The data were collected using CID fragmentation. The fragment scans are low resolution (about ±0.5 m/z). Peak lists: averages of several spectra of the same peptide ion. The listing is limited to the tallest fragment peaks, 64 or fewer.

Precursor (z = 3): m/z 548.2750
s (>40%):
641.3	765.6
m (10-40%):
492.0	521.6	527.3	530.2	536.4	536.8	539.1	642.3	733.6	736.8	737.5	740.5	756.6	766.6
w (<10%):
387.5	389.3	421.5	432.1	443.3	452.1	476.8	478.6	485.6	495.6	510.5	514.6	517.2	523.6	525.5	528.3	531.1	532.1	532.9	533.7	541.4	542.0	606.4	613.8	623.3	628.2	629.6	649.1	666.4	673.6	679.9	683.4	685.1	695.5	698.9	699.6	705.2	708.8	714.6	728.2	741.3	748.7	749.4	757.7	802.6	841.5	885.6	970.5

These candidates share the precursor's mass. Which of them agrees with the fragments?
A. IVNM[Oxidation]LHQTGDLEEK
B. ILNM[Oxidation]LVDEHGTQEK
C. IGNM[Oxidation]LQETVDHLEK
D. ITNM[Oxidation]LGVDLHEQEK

Choice C, IGNM[Oxidation]LQETVDHLEK. Matching b and y ions: 4 for A, 6 for B, 16 for C and 5 for D.

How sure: confident, 99%
Peak assignments:
  389.3 y3
  421.5 y7^2
  432.1 b4
  492.0 y12^3
  527.3 b5-18
  606.4 y10^2
  641.3 y5
  642.3 y5 M+1
  679.9 y11^2
  736.8 y12^2
  740.5 y6
  756.6 y13-18^2
  765.6 y13^2
  841.5 y7
  970.5 y8